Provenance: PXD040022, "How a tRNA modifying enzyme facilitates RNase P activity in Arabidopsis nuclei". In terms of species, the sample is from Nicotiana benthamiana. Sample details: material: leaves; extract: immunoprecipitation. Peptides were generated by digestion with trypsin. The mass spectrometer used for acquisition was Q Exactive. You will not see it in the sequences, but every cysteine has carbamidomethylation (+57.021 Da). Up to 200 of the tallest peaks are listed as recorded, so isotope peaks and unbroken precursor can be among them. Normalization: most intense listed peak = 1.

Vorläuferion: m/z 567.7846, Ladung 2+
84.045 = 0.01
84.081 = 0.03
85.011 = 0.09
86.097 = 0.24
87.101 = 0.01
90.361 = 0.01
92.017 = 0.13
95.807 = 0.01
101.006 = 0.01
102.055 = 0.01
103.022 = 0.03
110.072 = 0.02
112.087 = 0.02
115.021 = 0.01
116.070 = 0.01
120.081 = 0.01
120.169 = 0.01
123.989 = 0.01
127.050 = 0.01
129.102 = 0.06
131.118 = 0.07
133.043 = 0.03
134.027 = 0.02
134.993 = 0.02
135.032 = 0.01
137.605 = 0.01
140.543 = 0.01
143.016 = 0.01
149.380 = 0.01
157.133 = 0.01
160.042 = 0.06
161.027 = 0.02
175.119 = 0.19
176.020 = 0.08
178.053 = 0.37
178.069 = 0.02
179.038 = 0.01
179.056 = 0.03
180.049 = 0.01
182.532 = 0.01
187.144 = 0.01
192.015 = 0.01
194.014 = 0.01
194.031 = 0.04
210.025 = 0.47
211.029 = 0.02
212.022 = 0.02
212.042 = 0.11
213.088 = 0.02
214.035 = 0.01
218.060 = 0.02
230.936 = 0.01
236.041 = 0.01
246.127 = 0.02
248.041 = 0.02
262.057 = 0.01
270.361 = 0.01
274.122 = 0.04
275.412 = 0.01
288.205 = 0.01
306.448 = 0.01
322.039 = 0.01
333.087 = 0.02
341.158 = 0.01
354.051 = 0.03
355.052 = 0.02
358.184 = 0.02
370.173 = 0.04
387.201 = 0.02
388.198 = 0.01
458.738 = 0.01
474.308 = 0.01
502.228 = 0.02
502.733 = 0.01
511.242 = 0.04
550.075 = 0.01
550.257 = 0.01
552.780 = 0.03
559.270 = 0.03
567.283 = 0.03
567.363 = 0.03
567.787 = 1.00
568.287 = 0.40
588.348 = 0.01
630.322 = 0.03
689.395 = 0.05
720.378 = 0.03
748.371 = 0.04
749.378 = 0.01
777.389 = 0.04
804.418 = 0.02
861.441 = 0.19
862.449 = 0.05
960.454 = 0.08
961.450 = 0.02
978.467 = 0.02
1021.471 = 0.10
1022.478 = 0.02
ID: ICGDTNSVLR (confidence 0.99)
Mods: only the fixed ones; Elemental formula: C45H79N15O17S; Intensity explained: 51%; Bonds covered: 8 of 9; Observed mass: 1133.555 Da; Stretches of unproven order: S7-V8
Annotated peaks:
y1: 175.119
y2: 288.205
y4: 474.308
y5: 588.348
y6: 689.395
y7: 804.418
y8: 861.441
y9: 1021.471
y9++: 511.242
b2: 274.122
b9: 960.454
y9-H2O++: 502.228
a2: 246.127
precursor-NH3++: 559.270
precursor++: 567.787
int(CGD): 333.087
imm(L/I): 86.097
imm(R-NH3): 112.087
imm(C(cam)): 133.043
imm(L/I) 13C: 87.101
y9-H2O++ 13C: 502.733
precursor++ 13C: 568.287
y8 13C: 862.449
b9 13C: 961.450
y9 13C: 1022.478